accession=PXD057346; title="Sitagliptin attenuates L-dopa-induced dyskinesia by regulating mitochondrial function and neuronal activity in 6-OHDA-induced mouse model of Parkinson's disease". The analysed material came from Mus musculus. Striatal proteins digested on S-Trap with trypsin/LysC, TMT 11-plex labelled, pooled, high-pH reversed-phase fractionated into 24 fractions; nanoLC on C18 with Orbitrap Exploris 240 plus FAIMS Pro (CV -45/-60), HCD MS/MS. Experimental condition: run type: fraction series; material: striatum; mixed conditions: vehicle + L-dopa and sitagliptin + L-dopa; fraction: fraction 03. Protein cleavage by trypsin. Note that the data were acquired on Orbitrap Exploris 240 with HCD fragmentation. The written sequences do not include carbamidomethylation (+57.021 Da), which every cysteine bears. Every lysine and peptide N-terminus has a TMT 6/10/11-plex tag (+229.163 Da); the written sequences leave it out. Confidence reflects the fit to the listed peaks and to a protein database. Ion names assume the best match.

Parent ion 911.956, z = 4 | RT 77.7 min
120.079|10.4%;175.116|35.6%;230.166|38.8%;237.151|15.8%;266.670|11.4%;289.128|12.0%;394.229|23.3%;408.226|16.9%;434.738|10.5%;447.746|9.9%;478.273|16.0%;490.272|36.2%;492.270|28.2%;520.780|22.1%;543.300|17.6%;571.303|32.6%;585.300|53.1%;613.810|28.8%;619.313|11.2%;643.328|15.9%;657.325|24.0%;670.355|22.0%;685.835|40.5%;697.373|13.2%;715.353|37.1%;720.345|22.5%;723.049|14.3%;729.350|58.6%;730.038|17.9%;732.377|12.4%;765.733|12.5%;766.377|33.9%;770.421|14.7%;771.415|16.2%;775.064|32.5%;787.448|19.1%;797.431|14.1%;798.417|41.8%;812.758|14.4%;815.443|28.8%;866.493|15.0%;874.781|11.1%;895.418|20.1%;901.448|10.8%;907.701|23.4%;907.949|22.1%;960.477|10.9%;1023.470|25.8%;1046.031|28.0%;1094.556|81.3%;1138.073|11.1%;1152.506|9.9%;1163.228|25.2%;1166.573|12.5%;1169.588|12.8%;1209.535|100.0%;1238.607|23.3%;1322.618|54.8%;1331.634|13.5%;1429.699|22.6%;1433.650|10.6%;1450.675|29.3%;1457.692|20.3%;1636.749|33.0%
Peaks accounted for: 175.116 [y1] | 490.272 [y4] | 619.313 [y5] | 766.377 [y6] | 895.418 [y7] | 1023.470 [y8] | 1152.506 [y9] | 1209.535 [y10] | 1322.618 [y11] | 1450.675 [y12] | 1636.749 [y13] | 1046.031 [y15 2+] | 1094.556 [y16 2+] | 730.038 [y16 3+] | 1138.073 [y17 2+] | 1166.573 [y18 2+] | 1238.607 [y20 2+] | 1331.634 [y22 2+] | 237.151 [b2 2+] | 815.443 [b6] | 408.226 [b6 2+] | 492.270 [b8 2+] | 520.780 [b9 2+] | 1169.588 [b10] | 585.300 [b10 2+] | 613.810 [b11 2+] | 657.325 [b12 2+] | 685.835 [b13 2+] | 1457.692 [b14] | 729.350 [b14 2+] | 670.355 [b17 3+] | 732.377 [b18 3+] | 775.064 [b19 3+] | 812.758 [b20 3+] | 874.781 [b22 3+] | 960.477 [b24 3+] | 289.128 [y2-NH3] | 1433.650 [y12-NH3] | 543.300 [b3-NH3] | 697.373 [b5-NH3] | 797.431 [b6-H2O] | 798.417 [b6-NH3] | 447.746 [b7-H2O 2+] | 720.345 [b14-H2O 2+] | 787.448 [a6] | 1429.699 [a14] | 907.701 [precursor-NH3 4+] | 866.493 [internal-PPKWQ] | 120.079 [imm. F] | 230.166 [intact tag] | 907.949 [precursor-NH3 4+ isotope]
Matches: {"SRSPGTPAGEGSGSPPKWQIGEQEFEALMR": "99%"}
Calculated mass: 3643.8459 Da | Share of listed intensity explained: 85% | Bonds covered: 21 of 29 | Protein's organism: Mus musculus | Residues whose order the peaks leave open: S1-R2, S3-T6, P7-A8, P16-K17, A27-M29